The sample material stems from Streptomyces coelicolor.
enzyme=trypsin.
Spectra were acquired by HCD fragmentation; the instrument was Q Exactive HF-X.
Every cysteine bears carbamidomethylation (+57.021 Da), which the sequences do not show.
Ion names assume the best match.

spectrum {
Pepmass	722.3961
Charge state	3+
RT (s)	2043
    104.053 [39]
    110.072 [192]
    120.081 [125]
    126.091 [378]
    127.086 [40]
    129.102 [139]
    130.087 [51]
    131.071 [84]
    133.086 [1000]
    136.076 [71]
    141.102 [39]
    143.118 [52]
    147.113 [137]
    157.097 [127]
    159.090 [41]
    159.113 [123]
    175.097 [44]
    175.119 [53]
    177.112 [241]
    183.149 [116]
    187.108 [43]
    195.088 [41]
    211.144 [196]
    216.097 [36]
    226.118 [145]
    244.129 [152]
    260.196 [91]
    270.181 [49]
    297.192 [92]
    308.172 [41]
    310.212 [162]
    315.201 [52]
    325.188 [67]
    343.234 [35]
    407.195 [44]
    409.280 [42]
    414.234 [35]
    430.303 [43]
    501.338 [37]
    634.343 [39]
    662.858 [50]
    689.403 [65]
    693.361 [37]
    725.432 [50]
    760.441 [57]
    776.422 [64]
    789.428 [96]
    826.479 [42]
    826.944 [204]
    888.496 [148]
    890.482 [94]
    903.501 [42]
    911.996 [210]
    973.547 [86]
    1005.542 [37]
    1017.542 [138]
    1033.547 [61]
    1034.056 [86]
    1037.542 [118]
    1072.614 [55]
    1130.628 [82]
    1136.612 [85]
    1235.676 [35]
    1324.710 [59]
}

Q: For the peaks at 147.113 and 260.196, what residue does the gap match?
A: A difference of 113.083 is observed; it matches leucine or isoleucine (L/I), residue mass 113.084.

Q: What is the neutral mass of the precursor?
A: In daltons, 2164.166, from (m/z − 1.00728) × 3.

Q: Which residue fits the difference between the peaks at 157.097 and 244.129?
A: The gap amounts to 87.032; the matching residue is serine (S) at residue mass 87.032.

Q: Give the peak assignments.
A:
- 147.113: y1
- 260.196: y2
- 430.303: y4
- 501.338: y5
- 689.403: y7
- 760.441: y8
- 888.496: y10
- 1017.542: y11
- 1130.628: y12
- 634.343: y13 2+
- 1324.710: y14
- 662.858: y14 2+
- 776.422: y16 2+
- 826.944: y17 2+
- 911.996: y18 2+
- 1033.547: y21 2+
- 157.097: b2
- 244.129: b3
- 130.087: y1-NH3
- 226.118: b3-H2O
- 325.188: b4-H2O
- 129.102: a2
- 308.172: IGH internal
- 414.234: GSVK[Acetyl] internal
- 104.053: imm M
- 110.072: imm H
- 126.091: imm K(ac)-NH3
- 143.118: imm K(ac)
- 1034.056: y21 2+ iso1

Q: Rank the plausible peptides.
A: VGSVK[Acetyl]TNIGHLEGAAGMAGLIK
Chance of being right: 99%

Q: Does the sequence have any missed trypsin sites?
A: No missed sites.

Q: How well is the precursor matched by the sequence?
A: theoretical_mz=722.3964; error=-0.4 ppm.

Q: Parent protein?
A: Type I polyketide synthase (SCO6275, Q8CJN6), residues 354 to 375.

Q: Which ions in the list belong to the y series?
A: y1, y2, y4, y5, y7, y8, y10, y11, y12, y13, y14, y16, y17, y18 and y21.